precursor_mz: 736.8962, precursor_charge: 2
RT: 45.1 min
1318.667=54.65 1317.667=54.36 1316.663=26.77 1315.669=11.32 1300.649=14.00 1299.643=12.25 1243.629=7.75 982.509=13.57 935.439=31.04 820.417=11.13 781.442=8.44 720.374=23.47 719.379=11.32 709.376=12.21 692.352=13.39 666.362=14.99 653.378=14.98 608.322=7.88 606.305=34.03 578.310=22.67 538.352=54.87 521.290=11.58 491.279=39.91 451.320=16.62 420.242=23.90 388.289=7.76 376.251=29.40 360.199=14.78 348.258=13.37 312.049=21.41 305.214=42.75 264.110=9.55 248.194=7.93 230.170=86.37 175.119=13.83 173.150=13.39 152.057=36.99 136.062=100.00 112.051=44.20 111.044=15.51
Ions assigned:
y1: 451.320
y2: 538.352
y3: 653.378
y4: 781.442
y6: 982.509
b1: 376.251
b2: 491.279
b3: 578.310
b4: 692.352
b5: 820.417
b6: 935.439
a1: 348.258
whole tag: 305.214
Interpretation: [+304.2071]-ADSNQDSK[+304.2071] 99%
Modifications: a TMTpro tag on the N-terminus and a TMTpro tag on K8
Chemical formula: C48[13C]14H103N13[15N]4O23
Mass error: +1.0 ppm
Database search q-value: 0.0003
From protein: 1-phosphatidylinositol 4,5-bisphosphate phosphodiesterase delta-3 (PLCD3, Q8N3E9)
Organism: Homo sapiens
Measured neutral mass: 1471.778 Da
Residues the ladder does not order: none

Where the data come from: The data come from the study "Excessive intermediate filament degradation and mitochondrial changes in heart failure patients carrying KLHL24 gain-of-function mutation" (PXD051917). The sample analysed here came from Homo sapiens. Digestion enzyme: trypsin. Precursors were fragmented using HCD; instrument: Orbitrap Exploris 480.